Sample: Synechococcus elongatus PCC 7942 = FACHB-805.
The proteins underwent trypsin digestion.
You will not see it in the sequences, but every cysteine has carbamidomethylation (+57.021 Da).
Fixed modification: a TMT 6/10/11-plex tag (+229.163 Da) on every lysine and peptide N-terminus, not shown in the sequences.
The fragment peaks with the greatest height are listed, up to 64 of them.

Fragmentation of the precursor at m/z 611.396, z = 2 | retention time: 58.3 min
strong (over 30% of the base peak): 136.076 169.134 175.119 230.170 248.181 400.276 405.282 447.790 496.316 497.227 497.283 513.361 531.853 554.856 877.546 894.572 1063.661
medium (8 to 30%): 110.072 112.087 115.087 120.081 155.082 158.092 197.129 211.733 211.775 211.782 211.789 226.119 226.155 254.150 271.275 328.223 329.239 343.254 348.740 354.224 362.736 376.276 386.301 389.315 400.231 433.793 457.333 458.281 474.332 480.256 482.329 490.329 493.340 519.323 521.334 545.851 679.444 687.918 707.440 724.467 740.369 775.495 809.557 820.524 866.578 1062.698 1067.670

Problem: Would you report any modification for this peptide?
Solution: Modifications to report: none.

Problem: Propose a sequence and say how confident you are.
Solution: LRPQLGPVI (prob. 99%)

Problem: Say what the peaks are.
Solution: 112.087 immonium R-NH3, 230.170 cleaved tag, 254.150 int(GPV), 328.223 y3, 343.254 b1, 354.224 b4-NH3^2+, 362.736 b4^2+, 447.790 b6^2+, 482.329 b2-NH3, 496.316 b7^2+, 545.851 b8^2+, 707.440 b4-NH3, 724.467 b4, 820.524 b5-NH3, 866.578 a6, 877.546 b6-NH3, 894.572 b6
Probably co-isolated: VALVYGQMNEPPGAR, 3+, precursor 611.00. Ions: 175.119 y1, 400.231 y4, 400.276 b2, 497.283 y5, 513.361 b3, 740.369 y7, 775.495 b5